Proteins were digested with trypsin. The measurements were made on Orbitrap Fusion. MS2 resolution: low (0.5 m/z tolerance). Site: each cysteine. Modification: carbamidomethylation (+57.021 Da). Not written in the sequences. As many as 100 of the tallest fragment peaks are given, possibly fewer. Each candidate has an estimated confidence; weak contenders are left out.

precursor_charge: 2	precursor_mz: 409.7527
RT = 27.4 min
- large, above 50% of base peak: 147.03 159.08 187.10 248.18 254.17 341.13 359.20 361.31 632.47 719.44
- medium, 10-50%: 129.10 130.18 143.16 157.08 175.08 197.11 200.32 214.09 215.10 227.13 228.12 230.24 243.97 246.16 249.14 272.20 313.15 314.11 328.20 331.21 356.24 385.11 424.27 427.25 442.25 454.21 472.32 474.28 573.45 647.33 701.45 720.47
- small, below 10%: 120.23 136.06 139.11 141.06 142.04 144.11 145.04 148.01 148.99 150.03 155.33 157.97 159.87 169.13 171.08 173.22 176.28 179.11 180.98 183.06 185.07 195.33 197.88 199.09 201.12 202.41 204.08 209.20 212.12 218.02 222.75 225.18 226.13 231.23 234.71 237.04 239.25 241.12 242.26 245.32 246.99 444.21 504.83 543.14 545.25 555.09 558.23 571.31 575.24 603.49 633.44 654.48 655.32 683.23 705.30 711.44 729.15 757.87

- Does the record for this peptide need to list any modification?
  No, none to report.

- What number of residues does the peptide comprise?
  It contains 8 residues.

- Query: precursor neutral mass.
  817.491 Da, i.e. (m/z − 1.00728) × 2.

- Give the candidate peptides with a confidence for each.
  VSGTILTK
Estimated confidence: 0.99
Other contenders: none

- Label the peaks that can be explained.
  129.10,y1-18
147.03,y1
159.08,a2
169.13,b2-18
187.10,b2
248.18,y2
361.31,y3
474.28,y4
571.31,b6
632.47,y6
633.44,y6+i
654.48,b7-18
701.45,y7-18
719.44,y7
720.47,y7+i

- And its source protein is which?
  assimilatory sulfite reductase (ferredoxin) (MSMEI_4414, I7FQ98), residues 368 to 375.

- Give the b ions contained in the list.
  b2 and b6.

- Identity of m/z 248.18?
  The annotation at m/z 248.18 is y2, which stands for the last 2 residues (TK), charge 1+.